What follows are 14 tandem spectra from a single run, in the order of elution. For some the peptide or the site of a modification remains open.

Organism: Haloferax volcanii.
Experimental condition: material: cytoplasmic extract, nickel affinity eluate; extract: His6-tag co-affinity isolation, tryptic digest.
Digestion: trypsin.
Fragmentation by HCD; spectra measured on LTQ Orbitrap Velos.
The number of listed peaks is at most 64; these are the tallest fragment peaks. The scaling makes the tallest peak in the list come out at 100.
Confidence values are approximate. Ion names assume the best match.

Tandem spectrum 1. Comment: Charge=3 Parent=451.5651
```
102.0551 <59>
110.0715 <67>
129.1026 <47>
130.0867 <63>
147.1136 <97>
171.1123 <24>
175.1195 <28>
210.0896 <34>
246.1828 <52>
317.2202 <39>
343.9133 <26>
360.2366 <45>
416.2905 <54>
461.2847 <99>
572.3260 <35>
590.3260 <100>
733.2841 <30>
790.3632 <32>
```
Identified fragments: nothing assigned
Rank 1: no peptide assigned
Observed mass: 1351.673 Da

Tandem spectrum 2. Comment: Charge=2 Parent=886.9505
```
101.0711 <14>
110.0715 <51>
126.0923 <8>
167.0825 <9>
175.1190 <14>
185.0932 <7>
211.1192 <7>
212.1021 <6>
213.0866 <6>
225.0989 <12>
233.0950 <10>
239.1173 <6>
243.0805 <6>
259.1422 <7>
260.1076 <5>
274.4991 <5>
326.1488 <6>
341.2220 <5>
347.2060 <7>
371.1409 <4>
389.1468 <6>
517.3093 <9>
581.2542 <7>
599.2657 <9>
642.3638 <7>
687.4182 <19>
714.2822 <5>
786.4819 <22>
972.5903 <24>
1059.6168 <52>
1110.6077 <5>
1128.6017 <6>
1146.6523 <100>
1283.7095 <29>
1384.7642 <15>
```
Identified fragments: nothing assigned
Rank 1: unassigned
Observed mass: 1771.886 Da

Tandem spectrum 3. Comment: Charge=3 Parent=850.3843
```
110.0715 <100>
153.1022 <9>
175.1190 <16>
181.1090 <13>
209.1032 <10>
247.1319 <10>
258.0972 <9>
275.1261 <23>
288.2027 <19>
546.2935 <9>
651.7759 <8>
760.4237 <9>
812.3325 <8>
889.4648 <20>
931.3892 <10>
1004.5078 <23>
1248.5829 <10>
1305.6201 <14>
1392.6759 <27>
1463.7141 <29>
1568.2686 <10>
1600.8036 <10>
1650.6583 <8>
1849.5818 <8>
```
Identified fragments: nothing assigned
Rank 1: unknown
Observed mass: 2548.131 Da

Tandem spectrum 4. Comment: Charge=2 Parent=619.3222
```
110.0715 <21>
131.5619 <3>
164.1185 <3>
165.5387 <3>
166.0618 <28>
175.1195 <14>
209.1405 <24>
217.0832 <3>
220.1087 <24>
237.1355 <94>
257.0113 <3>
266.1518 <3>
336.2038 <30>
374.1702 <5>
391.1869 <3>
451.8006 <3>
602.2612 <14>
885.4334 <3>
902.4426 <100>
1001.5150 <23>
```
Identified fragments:
Imm-H 110.07
y1 175.12
a2 209.14
int. SE 217.08
b2 237.14
b3 336.20
y3-NH3 374.17
y5-NH3 602.26
y8 902.44
y9 1001.52
Rank 1: VHVPSVPMSER
How sure: good, 90%
Molecular formula: C53H88N16O16S
Theoretical neutral mass: 1236.6285 Da
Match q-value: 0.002
From protein: Tyrosine-type recombinase/integrase (FQA18_11365, A0A558G9V3)
Observed mass: 1236.630 Da

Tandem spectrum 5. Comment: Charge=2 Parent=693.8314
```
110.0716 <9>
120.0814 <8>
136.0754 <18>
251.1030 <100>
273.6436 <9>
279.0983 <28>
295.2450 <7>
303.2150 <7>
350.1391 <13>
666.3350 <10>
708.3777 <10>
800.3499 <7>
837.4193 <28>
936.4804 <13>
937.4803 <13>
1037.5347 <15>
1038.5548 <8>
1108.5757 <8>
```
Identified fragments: nothing assigned
Rank 1: none found
Observed mass: 1385.648 Da

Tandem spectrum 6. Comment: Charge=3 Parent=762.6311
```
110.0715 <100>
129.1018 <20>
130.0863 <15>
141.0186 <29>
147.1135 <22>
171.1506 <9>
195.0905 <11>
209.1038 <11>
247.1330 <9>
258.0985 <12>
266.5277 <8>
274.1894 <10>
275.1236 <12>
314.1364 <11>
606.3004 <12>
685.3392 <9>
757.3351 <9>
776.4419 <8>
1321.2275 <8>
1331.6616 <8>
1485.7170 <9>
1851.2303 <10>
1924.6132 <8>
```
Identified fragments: nothing assigned
Rank 1: unidentified
Observed mass: 2284.871 Da

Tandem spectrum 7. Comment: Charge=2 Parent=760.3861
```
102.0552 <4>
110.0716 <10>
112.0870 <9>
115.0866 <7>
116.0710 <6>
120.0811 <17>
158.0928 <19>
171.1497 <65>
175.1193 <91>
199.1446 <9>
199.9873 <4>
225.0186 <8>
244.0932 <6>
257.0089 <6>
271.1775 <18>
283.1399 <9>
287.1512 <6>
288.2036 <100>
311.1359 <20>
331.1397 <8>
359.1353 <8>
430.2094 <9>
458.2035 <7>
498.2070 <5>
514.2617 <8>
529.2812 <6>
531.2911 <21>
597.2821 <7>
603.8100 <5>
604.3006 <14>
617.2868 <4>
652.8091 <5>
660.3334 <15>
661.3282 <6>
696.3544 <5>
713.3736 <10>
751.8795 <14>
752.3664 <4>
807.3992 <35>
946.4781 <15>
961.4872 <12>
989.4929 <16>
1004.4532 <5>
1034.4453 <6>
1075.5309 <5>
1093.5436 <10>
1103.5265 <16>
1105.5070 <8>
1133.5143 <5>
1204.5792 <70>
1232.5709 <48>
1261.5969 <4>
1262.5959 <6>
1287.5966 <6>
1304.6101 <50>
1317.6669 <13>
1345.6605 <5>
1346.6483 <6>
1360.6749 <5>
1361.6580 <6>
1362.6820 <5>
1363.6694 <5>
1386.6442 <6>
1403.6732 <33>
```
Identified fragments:
Imm-E 102.06
Imm-R-NH3 112.09
Imm-F 120.08
y1-NH3 158.09
y1 175.12
y2-NH3 271.18
y2 288.20
prec-NH3^2 751.88
a9 1075.53
b9 1103.53
a10 1204.58
b10 1232.57
a11 1317.67
b11 1345.66
b11 isotope 1346.65
Rank 1: (+42.01)-MNERFGKTPELR
How sure: speculative, 30%
Other contenders: MNERFGK(+42.01)TPELR - speculative, 15%; something else - tentative, 55%
Localization is not certain.
Observed mass: 1518.758 Da

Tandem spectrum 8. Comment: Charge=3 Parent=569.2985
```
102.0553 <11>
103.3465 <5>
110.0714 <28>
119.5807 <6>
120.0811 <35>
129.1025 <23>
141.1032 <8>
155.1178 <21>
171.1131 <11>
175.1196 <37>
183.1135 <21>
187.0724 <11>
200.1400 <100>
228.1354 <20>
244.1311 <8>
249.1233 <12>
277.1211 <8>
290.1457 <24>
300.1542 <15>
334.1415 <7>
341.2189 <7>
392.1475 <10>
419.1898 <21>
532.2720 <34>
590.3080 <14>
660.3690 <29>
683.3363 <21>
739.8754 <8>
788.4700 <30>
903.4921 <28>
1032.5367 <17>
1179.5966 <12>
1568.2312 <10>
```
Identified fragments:
Imm-E 102.06
Imm-F 120.08
int. LG 171.11
y1 175.12
int. GE 187.07
a2 200.14
b2 228.14
int. DK 244.13
int. EF-CO 249.12
int. EF 277.12
y2 290.15
int. LGE 300.15
int. GEF 334.14
b3 341.22
int. FED 392.15
y3 419.19
y4 532.27
y9^2 590.31
y5 660.37
y11^2 683.34
y12^2 739.88
y6 788.47
y7 903.49
y8 1032.54
y9 1179.60
Rank 1: NLLGEFEDKKLEDR
How sure: firm, 99%
Molecular formula: C74H120N20O26
Theoretical neutral mass: 1704.8683 Da
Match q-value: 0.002
From protein: Putative nickel-responsive regulator (nikR, A0A558G1C1)
Observed mass: 1704.874 Da

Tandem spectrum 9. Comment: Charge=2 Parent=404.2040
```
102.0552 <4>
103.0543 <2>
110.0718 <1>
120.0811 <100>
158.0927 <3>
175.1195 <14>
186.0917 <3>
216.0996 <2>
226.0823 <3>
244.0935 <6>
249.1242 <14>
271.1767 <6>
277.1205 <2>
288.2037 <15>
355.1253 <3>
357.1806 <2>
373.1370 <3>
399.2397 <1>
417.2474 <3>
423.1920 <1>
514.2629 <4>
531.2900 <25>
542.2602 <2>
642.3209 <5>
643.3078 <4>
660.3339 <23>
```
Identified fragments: nothing assigned
Rank 1: unassigned
Observed mass: 806.393 Da

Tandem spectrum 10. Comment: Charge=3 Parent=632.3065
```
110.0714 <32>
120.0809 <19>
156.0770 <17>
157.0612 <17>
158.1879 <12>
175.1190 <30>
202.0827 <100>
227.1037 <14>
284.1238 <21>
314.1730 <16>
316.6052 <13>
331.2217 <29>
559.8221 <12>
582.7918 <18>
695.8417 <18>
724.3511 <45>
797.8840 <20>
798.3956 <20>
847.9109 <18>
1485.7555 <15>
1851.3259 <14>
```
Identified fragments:
Imm-F 120.08
y1 175.12
b2 202.08
int. PE 227.10
b3-NH3 284.12
y2 331.22
y10^2 582.79
y12^2 695.84
y13^2 724.35
y14^2 797.88
y14^2 isotope 798.40
Rank 1: SNVFGPELGEFSNADRR
How sure: good, 90%
Molecular formula: C81H123N25O28
Theoretical neutral mass: 1893.8969 Da
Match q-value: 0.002
From protein: Proteasome subunit beta (psmB, D4GYZ1)
Observed mass: 1893.898 Da

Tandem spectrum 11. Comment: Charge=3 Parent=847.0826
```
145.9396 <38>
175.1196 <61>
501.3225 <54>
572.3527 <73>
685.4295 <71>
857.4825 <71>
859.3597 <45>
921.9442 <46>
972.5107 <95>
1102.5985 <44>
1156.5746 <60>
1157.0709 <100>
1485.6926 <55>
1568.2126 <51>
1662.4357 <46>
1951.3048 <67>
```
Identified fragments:
y1 175.12
y5 501.32
y6 572.35
y7 685.43
y9 857.48
y10 972.51
y22^2 1156.57
y22^2 isotope 1157.07
Rank 1: AGVPEDEAREALEAEDGDLAAAIAR
How sure: good, 90%
Molecular formula: C105H171N31O42
Theoretical neutral mass: 2538.2198 Da
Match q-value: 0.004
From protein: Nascent polypeptide-associated complex protein (nac, A0A8T5C6I8)
Observed mass: 2538.226 Da

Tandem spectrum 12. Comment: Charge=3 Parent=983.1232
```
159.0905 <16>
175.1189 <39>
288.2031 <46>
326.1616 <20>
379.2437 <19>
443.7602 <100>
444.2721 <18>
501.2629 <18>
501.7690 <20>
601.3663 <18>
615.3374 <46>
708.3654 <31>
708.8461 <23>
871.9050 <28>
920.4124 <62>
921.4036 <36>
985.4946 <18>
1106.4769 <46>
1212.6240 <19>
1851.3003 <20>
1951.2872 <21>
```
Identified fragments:
Imm-W 159.09
y1 175.12
y2 288.20
b2-NH3 326.16
y6^2 379.24
y7^2 443.76
y8^2 501.26
y8^2 isotope 501.77
y5 601.37
y10^2 615.34
y12^2 708.37
y15^2 871.91
b6 920.41
b6 isotope 921.40
b8 1106.48
y10-NH3 1212.62
Rank 1: WREWFDGEVPDDADLDDERLAELR
How sure: good, 90%
Molecular formula: C129H187N35O45
Theoretical neutral mass: 2946.3420 Da
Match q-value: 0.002
Observed mass: 2946.348 Da

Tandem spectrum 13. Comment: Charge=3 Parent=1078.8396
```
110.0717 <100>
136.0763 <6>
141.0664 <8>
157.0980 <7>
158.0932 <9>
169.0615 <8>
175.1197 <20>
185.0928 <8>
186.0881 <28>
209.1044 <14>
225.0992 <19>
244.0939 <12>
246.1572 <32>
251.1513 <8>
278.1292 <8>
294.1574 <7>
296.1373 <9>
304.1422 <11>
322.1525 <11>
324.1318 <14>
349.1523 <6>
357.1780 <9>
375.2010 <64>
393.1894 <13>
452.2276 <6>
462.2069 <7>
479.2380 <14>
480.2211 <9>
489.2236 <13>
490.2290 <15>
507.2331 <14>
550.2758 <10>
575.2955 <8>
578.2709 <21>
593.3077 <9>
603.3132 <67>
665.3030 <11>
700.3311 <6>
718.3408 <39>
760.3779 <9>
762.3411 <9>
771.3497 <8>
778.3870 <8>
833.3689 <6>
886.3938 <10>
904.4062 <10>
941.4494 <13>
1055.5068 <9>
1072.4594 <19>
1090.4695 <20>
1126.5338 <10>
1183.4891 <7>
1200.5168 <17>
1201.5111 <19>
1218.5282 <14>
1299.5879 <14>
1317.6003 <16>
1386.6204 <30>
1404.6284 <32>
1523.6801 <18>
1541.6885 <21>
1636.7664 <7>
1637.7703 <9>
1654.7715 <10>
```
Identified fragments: nothing assigned
Rank 1: no peptide assigned
Observed mass: 3233.497 Da

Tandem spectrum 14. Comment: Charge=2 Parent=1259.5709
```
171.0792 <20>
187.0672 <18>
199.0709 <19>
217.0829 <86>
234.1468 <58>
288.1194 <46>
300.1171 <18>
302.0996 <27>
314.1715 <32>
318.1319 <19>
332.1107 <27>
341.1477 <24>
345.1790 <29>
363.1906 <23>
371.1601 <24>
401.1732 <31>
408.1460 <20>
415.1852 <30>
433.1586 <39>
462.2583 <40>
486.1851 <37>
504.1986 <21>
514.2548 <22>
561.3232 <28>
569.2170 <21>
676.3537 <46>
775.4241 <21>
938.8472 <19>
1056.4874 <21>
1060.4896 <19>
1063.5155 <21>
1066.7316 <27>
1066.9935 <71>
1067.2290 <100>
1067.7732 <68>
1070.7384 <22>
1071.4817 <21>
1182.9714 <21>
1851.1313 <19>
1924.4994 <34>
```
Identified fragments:
b2-H2O 199.07
b2 217.08
y2 234.15
int. TDA 288.12
b3-H2O 300.12
int. DDA 302.10
int. VDV 314.17
b3 318.13
int. DTD 332.11
y3-H2O 345.18
y3 363.19
int. VDDA 401.17
int. DYE 408.15
int. DDAI 415.19
b4 433.16
y4 462.26
b5-H2O 486.19
b5 504.20
y5 561.32
y6 676.35
y7 775.42
Rank 1: TDTDATADYEFVDDAIVDVVESK
How sure: good, 90%
Molecular formula: C108H164N24O45
Theoretical neutral mass: 2517.1282 Da
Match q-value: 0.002
From protein: DNA-directed RNA polymerase subunit Rpo1C (rpoA2, A0A558GCB9)
Observed mass: 2517.127 Da